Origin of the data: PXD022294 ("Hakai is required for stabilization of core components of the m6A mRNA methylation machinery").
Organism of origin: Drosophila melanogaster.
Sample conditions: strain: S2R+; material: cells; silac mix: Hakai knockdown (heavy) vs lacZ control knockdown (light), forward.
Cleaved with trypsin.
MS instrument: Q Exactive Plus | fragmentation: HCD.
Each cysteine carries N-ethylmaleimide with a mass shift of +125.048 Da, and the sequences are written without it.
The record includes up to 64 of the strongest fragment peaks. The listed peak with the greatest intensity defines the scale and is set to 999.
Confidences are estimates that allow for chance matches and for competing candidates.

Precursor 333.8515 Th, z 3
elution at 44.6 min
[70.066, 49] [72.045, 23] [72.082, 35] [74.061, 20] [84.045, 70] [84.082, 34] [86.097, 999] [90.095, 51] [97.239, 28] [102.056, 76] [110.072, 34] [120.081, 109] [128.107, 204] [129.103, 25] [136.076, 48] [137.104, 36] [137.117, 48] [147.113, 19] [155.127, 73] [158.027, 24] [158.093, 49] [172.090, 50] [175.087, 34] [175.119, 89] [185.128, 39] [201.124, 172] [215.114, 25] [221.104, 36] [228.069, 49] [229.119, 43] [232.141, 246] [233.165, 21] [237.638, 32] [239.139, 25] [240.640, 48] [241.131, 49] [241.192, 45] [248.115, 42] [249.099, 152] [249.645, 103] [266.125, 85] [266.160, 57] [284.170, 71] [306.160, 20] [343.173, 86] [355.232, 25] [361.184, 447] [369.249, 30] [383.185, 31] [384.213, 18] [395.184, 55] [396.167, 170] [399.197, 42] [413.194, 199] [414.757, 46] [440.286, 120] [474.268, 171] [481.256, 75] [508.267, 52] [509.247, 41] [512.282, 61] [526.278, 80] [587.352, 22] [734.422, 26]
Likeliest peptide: QHFILEGR
Confidence: moderate, 80%
Close rivals: QHFLLEGR (very low, 20%)
Labelled peaks (top candidate): 175.119 y1, 232.141 y2, 361.184 y3, 474.268 y4, 237.638 y4^2, 587.352 y5, 734.422 y6, 266.125 b2, 413.194 b3, 526.278 b4, 158.093 y1-17, 215.114 y2-17, 343.173 y3-18, 172.090 y3-18^2, 248.115 b2-18, 249.099 b2-17, 395.184 b3-18, 396.167 b3-17, 508.267 b4-18, 509.247 b4-17, 84.045 imm. E-18, 86.097 imm. L/I, 102.056 imm. E, 110.072 imm. H, 120.081 imm. F